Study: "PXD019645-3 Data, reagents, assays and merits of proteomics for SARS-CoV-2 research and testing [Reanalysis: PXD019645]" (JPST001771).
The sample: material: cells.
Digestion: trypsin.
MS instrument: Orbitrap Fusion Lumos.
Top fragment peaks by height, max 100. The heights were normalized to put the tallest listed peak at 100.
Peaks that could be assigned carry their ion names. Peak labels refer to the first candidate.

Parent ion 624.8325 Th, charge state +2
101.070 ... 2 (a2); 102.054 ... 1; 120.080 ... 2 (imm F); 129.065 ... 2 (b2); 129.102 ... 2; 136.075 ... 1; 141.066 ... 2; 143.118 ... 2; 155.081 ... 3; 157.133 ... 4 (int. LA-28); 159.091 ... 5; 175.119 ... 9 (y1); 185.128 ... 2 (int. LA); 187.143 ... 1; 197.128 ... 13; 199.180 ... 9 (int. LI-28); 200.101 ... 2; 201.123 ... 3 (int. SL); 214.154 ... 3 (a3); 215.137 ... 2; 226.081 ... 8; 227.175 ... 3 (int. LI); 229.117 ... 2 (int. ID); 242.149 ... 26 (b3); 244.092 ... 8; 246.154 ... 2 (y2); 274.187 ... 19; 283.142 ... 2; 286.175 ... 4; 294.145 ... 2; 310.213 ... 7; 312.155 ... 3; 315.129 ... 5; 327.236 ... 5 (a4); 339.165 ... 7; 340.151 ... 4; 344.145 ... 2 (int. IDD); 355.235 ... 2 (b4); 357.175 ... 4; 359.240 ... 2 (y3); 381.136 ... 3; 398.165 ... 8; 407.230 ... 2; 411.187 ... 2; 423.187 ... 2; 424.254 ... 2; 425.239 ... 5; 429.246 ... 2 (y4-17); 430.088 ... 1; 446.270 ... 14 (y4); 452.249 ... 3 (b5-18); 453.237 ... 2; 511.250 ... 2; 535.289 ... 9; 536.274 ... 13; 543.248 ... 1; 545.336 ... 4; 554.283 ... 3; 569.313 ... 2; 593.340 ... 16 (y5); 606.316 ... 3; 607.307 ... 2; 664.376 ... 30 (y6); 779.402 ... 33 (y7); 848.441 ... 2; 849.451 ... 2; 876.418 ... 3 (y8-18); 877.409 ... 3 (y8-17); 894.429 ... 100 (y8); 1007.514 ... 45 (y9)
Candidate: AGLIDDAFSLAR
How sure: 99%
Lower-ranked matches: n/a
PTMs: none | Elemental formula: C55H89N15O18 | Mass error: -0.4 ppm | Precursor neutral mass: 1247.650 Da